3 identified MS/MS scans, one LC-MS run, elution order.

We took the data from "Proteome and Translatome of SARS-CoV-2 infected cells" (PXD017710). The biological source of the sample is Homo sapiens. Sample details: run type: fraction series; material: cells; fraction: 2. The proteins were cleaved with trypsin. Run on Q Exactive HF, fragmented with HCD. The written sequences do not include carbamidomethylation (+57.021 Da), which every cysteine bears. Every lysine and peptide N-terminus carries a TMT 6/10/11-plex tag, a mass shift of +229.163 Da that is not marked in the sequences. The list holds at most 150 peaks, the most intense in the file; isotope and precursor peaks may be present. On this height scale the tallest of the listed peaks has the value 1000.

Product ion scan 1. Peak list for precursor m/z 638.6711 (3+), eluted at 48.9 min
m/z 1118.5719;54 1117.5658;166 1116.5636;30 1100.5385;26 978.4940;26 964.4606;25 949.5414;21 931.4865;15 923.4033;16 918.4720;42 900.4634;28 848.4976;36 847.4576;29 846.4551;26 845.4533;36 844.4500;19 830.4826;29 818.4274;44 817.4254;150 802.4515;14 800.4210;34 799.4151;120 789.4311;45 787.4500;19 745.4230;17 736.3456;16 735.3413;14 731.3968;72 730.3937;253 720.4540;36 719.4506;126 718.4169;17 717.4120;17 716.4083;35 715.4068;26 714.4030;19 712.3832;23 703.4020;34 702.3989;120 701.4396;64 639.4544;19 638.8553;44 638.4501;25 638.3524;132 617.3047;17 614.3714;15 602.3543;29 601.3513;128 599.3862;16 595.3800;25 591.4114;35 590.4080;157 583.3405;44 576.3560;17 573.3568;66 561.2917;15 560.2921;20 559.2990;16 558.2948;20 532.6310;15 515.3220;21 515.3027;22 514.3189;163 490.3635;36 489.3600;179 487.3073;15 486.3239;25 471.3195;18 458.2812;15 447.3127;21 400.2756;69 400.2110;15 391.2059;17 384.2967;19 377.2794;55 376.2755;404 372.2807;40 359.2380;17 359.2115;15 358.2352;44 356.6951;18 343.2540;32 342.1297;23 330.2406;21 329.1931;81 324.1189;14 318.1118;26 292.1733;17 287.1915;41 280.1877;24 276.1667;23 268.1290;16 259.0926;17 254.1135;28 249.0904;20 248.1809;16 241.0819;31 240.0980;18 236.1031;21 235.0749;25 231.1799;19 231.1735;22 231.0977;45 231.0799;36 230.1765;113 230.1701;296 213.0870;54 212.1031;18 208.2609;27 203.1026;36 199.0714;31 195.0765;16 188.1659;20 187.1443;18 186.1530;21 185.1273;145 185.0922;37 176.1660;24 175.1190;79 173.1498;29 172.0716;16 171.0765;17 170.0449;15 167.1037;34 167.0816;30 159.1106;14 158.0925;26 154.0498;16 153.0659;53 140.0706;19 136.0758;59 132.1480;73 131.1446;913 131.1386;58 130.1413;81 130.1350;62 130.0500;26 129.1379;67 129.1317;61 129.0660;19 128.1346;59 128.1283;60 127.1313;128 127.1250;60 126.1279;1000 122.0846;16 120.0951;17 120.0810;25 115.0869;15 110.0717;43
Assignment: GLNSESM(ox)TEETLK picked at isotope +1
How sure: very high, 99%
Modifications: oxidation on M7 | Molecular formula: C74[13C]8H139N17[15N]2O30S | Explained intensity: 68% | Bond coverage: 12 of 12 | From protein: Carbamoyl-phosphate synthase [ammonia], mitochondrial (CPS1, P31327) | Location: 893-905
Fragment annotation: 126.1279 is reporter ion; 127.1250 is reporter ion; 127.1313 is reporter ion; 128.1283 is reporter ion; 128.1346 is reporter ion; 129.1317 is reporter ion; 129.1379 is reporter ion; 130.1350 is reporter ion; 130.1413 is reporter ion; 131.1386 is reporter ion; 131.1446 is reporter ion; 132.1480 is reporter ion M+1; 203.1026 is internal TE-CO; 213.0870 is internal TE-H2O; 230.1701 is cleaved tag; 231.0799 is internal M(ox)T-H2O; 231.0977 is internal TE; 235.0749 is internal SM(ox); 241.0819 is internal EE-H2O; 249.0904 is internal M(ox)T; 259.0926 is internal EE; 287.1915 is b1; 372.2807 is a2; 376.2755 is y1; 377.2794 is y1 M+1; 400.2756 is b2; 486.3239 is a3; 489.3600 is y2; 490.3635 is y2 M+1; 514.3189 is b3; 515.3220 is b3 M+1; 573.3568 is a4; 583.3405 is b4-H2O; 590.4080 is y3; 591.4114 is y3 M+1; 601.3513 is b4; 602.3543 is b4 M+1; 701.4396 is y4-H2O; 702.3989 is a5; 703.4020 is a5 M+1; 712.3832 is b5-H2O; 719.4506 is y4; 720.4540 is y4 M+1; 730.3937 is b5; 731.3968 is b5 M+1; 789.4311 is a6; 799.4151 is b6-H2O; 800.4210 is b6-H2O M+1; 817.4254 is b6; 818.4274 is b6 M+1; 830.4826 is y5-H2O; 848.4976 is y5; 900.4634 is b7-CH4SO; 949.5414 is y6; 964.4606 is b7

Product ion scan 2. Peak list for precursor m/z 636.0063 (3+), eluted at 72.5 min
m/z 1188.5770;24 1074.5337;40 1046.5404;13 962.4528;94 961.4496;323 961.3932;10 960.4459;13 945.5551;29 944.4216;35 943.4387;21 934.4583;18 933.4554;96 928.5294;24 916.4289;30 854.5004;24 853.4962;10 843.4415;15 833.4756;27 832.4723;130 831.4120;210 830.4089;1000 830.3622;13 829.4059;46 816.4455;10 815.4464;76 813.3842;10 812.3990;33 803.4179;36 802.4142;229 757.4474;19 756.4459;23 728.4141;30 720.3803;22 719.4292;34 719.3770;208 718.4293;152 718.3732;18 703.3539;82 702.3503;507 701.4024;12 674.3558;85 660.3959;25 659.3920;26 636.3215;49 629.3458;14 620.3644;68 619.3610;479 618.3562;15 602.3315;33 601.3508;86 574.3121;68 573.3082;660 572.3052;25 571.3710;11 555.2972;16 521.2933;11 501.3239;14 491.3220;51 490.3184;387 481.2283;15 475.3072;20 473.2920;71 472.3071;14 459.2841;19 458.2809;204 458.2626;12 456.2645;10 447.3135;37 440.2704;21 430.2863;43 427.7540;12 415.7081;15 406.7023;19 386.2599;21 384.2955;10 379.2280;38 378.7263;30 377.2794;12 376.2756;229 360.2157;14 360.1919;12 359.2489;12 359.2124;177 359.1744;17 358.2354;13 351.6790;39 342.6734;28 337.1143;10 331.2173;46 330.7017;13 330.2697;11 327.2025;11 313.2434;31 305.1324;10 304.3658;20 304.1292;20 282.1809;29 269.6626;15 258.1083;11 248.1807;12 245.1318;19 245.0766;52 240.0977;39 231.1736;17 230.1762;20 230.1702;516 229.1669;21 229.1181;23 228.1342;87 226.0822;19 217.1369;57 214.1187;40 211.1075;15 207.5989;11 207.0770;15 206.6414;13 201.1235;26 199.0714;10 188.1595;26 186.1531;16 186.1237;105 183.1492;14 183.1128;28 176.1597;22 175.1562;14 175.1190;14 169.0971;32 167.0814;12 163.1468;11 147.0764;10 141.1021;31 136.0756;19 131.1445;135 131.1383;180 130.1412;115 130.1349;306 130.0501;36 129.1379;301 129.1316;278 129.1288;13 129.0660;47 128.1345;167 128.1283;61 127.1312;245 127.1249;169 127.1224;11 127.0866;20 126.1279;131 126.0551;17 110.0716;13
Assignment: EVDEQMLNVQ(deam)NK
How sure: very high, 99%
Modifications: deamidation on Q10 | Molecular formula: C75[13C]8H138N18[15N]2O28S | Explained intensity: 85% | Bond coverage: 11 of 11
Fragment annotation: 126.1279 is reporter ion; 127.1224 is reporter ion; 127.1249 is reporter ion; 127.1312 is reporter ion; 128.1283 is reporter ion; 128.1345 is reporter ion; 129.1288 is reporter ion; 129.1316 is reporter ion; 129.1379 is reporter ion; 130.1349 is reporter ion; 130.1412 is reporter ion; 131.1383 is reporter ion; 131.1445 is reporter ion; 186.1237 is internal NV-CO; 201.1235 is internal VQ(deam)-CO; 214.1187 is internal NV; 217.1369 is internal ML-CO; 228.1342 is internal LN; 229.1181 is internal VQ(deam); 230.1702 is cleaved tag; 231.1736 is cleaved tag M+1; 240.0977 is internal EQ-H2O; 245.0766 is internal DE; 245.1318 is internal ML; 258.1083 is internal EQ; 327.2025 is internal LNV; 331.2173 is a1; 359.1744 is internal MLN; 359.2124 is b1; 359.2489 is y1-NH3; 360.2157 is b1 M+1; 376.2756 is y1; 377.2794 is y1 M+1; 430.2863 is a2; 440.2704 is b2-H2O; 458.2809 is b2; 459.2841 is b2 M+1; 472.3071 is y2-H2O; 473.2920 is y2-NH3; 490.3184 is y2; 491.3220 is y2 M+1; 555.2972 is b3-H2O; 573.3082 is b3; 574.3121 is b3 M+1; 601.3508 is y3-H2O; 602.3315 is y3-NH3; 619.3610 is y3; 620.3644 is y3 M+1; 674.3558 is a4; 701.4024 is y4-NH3; 702.3503 is b4; 703.3539 is b4 M+1; 718.4293 is y4; 719.4292 is y4 M+1; 802.4142 is a5; 803.4179 is a5 M+1; 812.3990 is b5-H2O; 813.3842 is b5-NH3; 815.4464 is y5-NH3; 816.4455 is y5-NH3 M+1; 830.4089 is b5; 831.4120 is b5 M+1; 832.4723 is y5; 833.4756 is y5 M+1; 928.5294 is y6-NH3; 933.4554 is a6; 934.4583 is a6 M+1; 943.4387 is b6-H2O; 944.4216 is b6-NH3; 945.5551 is y6; 961.4496 is b6; 962.4528 is b6 M+1; 1046.5404 is a7; 1074.5337 is b7; 1188.5770 is b8

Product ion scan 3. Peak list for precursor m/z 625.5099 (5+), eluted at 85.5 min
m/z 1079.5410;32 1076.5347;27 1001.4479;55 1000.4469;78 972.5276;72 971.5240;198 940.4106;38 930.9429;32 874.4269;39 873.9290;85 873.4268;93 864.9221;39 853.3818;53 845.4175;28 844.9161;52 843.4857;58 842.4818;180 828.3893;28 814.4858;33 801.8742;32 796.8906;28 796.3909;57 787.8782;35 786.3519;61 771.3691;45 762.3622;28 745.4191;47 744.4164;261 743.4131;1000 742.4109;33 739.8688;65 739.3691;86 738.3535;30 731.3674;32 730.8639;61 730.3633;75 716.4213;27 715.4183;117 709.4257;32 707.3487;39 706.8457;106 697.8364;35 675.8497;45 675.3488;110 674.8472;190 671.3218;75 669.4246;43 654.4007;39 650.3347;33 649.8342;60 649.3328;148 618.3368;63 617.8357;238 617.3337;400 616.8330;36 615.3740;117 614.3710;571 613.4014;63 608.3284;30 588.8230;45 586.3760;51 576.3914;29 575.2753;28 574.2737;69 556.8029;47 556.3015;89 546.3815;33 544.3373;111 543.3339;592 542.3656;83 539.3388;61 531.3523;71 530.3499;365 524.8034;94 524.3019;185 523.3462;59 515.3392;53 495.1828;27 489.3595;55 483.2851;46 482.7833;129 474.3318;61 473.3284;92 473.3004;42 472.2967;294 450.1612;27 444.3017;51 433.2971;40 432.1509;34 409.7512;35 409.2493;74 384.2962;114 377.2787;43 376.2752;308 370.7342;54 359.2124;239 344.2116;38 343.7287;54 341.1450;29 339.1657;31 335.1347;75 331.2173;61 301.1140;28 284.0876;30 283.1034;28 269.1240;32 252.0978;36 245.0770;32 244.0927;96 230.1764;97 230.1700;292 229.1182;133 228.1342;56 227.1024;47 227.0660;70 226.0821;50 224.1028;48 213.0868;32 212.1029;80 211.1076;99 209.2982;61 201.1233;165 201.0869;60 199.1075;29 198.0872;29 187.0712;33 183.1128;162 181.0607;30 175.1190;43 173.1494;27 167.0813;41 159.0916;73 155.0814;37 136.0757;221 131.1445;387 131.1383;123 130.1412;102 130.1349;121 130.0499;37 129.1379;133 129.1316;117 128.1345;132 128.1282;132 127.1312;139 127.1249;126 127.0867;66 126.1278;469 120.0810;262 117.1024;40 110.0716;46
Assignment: ELAAEVEVQDGPNEDGEM(ox)FMRPGK picked at isotope +1
How sure: high, 95%
Modifications: oxidation on M18 | Molecular formula: C127[13C]8H214N32[15N]2O46S2 | Explained intensity: 76% | Bond coverage: 18 of 23 | From protein: Cytochrome c1, heme protein, mitochondrial (CYC1, P08574) | Location: 147-170
Fragment annotation: 120.0810 is immonium F; 126.1278 is reporter ion; 127.0867 is internal GP-CO; 127.1249 is reporter ion; 127.1312 is reporter ion; 128.1282 is reporter ion; 128.1345 is reporter ion; 129.1316 is reporter ion; 129.1379 is reporter ion; 130.1349 is reporter ion; 130.1412 is reporter ion; 131.1383 is reporter ion; 131.1445 is reporter ion; 155.0814 is internal GP; 187.0712 is internal GE; 201.0869 is internal AE; 201.1233 is internal EV-CO; 211.1076 is internal EV-H2O; 212.1029 is internal PN; 227.0660 is internal ED-H2O; 228.1342 is internal VQ; 229.1182 is internal EV; 230.1700 is cleaved tag; 244.0927 is internal QD; 245.0770 is internal ED; 269.1240 is internal GPN; 301.1140 is internal QDG; 331.2173 is a1; 341.1450 is internal PNE; 343.7287 is y4²⁺; 359.2124 is b1; 376.2752 is y1; 377.2787 is y1 M+1; 409.2493 is y5²⁺; 409.7512 is y5²⁺ M+1; 433.2971 is y2; 444.3017 is a2; 472.2967 is b2; 473.3004 is b2 M+1; 482.7833 is y6²⁺; 483.2851 is y6²⁺ M+1; 515.3392 is a3; 524.3019 is y7-CH4SO²⁺; 524.8034 is y7-CH4SO²⁺ M+1; 530.3499 is y3; 531.3523 is y3 M+1; 543.3339 is b3; 544.3373 is b3 M+1; 556.3015 is y7²⁺; 556.8029 is y7²⁺ M+1; 586.3760 is a4; 614.3710 is b4; 615.3740 is b4 M+1; 617.3337 is y9-CH4SO²⁺; 617.8357 is y9-CH4SO²⁺ M+1; 618.3368 is y9-CH4SO²⁺ M+2; 649.3328 is y9²⁺; 649.8342 is y9²⁺ M+1; 650.3347 is y9²⁺ M+2; 669.4246 is y4-NH3; 674.8472 is y10-CH4SO²⁺; 675.3488 is y10-CH4SO²⁺ M+1; 675.8497 is y10-CH4SO²⁺ M+2; 697.8364 is y10-H2O²⁺; 706.8457 is y10²⁺; 707.3487 is y10²⁺ M+1; 715.4183 is a5; 716.4213 is a5 M+1; 739.3691 is y11-CH4SO²⁺; 739.8688 is y11-CH4SO²⁺ M+1; 743.4131 is b5; 744.4164 is b5 M+1; 745.4191 is b5 M+2; 762.3622 is y11-H2O²⁺; 771.3691 is y11²⁺; 796.3909 is y12-CH4SO²⁺; 796.8906 is y12-CH4SO²⁺ M+1; 814.4858 is a6; 828.3893 is y12²⁺; 842.4818 is b6; 843.4857 is b6 M+1; 971.5240 is b7; 972.5276 is b7 M+1